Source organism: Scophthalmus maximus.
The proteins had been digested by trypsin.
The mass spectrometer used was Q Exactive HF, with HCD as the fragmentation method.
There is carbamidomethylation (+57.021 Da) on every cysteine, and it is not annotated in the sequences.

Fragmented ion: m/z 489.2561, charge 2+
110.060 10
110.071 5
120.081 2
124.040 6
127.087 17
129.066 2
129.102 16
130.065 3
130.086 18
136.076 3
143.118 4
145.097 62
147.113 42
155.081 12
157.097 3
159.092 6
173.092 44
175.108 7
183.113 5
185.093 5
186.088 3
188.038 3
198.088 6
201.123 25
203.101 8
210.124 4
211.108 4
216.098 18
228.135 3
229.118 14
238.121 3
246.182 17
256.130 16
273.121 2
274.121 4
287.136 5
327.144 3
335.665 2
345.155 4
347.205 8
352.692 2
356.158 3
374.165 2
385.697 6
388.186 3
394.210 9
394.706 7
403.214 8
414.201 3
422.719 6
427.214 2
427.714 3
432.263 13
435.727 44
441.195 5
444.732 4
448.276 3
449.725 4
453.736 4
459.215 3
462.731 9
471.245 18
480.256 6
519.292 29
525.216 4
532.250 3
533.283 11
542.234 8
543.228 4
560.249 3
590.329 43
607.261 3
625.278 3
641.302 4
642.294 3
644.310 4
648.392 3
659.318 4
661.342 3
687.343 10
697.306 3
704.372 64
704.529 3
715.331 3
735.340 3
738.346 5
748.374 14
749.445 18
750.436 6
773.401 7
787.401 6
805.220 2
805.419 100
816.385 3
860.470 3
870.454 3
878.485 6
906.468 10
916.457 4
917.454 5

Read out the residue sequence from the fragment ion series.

At charge 2+, a precursor m/z of 489.2561 gives a neutral mass of 976.498 Da.

y ladder, starting at 19.018 for water plus a proton, read from the C-terminus:
y1 147.113: +128.095 = K
y2 246.182: +99.069 = V
y3 432.263: +186.081 = W
y4 519.292: +87.029 = S
y5 590.329: +71.037 = A
y6 704.372: +114.043 = N
y7 805.419: +101.047 = T
y8 906.468: +101.049 = T
MH+ - last y ion: 71.04 = A

b ions in order from the N-terminus, measured from a proton (1.007):
b2 173.092: +172.085 = a gap, perhaps A + T
b4 388.186: +215.094 = a gap, perhaps N + T, or Q + S
b5 459.215: +71.029 = A

Record: peptide ATTNASWVK, matched; mass 976.498 Da, calculated.

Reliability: very strong
Fragment assignments: 805.419: y7, 704.372: y6, 145.097: a2, 173.092: b2, 590.329: y5, 147.113: y1, 519.292: y4, 130.086: y1-NH3, 216.098: int TN, 246.182: y2, 129.102: y1-H2O, 256.130: b3-H2O, 432.263: y3, 155.081: b2-H2O, 687.343: y6-NH3, 906.468: y8, 394.210: y7-H2O²⁺, 203.101: int TT, 403.214: y7²⁺, 175.108: int TT-CO, 480.256: p-H2O²⁺, 159.092: imm W, 198.088: int TN-H2O, 185.093: int TT-H2O, 287.136: int TNA, 274.121: int SW, 345.155: int ASW, 444.732: y8-H2O²⁺, 453.736: y8²⁺, 186.088: int NA, 327.144: int ASW-H2O, 388.186: b4, 459.215: b5, 352.692: y6²⁺, 273.121: int NAS, 374.165: int TNAS